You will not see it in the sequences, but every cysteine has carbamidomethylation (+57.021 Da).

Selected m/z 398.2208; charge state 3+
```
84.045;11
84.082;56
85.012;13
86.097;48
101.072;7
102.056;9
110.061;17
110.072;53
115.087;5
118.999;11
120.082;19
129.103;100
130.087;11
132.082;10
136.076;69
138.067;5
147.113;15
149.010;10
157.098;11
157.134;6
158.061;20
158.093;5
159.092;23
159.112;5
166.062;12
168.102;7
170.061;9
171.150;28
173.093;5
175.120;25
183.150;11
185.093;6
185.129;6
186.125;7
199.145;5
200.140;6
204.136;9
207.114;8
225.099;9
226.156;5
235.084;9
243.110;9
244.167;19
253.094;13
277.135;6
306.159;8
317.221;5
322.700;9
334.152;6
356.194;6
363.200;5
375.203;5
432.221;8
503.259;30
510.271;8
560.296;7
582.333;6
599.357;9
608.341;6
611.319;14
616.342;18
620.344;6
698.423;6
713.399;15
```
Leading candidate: (+27.99)-HSVKPLAQER (favoured) / HS(+27.99)VKPLAQER (outside chance)
Same sequence; the site is what is uncertain.
Measured neutral mass: 1191.641 Da
Annotation for the first candidate:
mz,ion
175.120,y1
432.221,y3
503.259,y4
616.342,y5
713.399,y6
166.062,b1
253.094,b2
158.093,y1-NH3
235.084,b2-H2O
334.152,b3-H2O
138.067,a1
225.099,a2
84.045,Imm-E-H2O
84.082,Imm-K-NH3
86.097,Imm-L/I
101.072,Imm-Q
102.056,Imm-E
110.072,Imm-H

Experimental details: The study's record names Candidatus Kuenenia stuttgartensis and Candidatus Brocadia sapporoensis. The sample: material: enrichment culture biomass. Proteolysis was carried out with trypsin. Which instrument and fragmentation? Q Exactive and HCD.